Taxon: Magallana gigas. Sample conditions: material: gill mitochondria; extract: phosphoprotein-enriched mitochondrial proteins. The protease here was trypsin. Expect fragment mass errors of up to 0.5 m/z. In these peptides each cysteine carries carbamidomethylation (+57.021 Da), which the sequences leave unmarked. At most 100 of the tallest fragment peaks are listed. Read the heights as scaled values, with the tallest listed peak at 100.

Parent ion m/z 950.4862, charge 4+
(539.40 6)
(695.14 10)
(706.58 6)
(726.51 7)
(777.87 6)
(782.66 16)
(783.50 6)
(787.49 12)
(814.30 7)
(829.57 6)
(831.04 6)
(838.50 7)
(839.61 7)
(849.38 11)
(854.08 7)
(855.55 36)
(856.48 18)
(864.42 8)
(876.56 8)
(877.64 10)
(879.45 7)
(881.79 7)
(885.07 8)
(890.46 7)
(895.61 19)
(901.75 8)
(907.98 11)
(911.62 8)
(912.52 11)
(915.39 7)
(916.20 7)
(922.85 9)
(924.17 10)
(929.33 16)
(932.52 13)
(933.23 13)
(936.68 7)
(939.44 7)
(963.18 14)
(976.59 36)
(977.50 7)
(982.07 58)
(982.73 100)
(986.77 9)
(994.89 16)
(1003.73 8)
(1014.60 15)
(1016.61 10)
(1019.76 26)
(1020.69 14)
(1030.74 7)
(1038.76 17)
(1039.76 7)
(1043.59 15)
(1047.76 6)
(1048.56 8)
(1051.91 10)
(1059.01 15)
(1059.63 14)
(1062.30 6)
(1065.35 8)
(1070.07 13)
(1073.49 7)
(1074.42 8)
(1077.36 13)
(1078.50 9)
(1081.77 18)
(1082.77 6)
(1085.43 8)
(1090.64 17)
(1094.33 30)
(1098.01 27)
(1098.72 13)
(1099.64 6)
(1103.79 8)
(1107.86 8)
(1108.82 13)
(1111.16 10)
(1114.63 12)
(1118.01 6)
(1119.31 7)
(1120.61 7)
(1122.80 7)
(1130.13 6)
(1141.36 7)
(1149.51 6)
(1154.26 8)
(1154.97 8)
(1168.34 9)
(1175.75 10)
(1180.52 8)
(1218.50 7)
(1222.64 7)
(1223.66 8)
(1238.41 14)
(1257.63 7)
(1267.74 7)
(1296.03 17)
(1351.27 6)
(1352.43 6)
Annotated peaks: 876.56 is y8; 1059.01 is y19++; 1180.52 is y21++; 1238.41 is y22++; 982.07 is y27+++; 1081.77 is y30+++; 855.55 is b9; 912.52 is b10; 1070.07 is b21++; 1296.03 is y23++ or b25-H2O++; 856.48 is b9 13C
Call: LASDAVNALGPSLDDNEQAQELEDILSNPHIGALLR (confidence 0.90)
PTMs: none; Calculated mass: 3797.9072 Da; Explained intensity: 18%; Cleavages seen: 8 of 35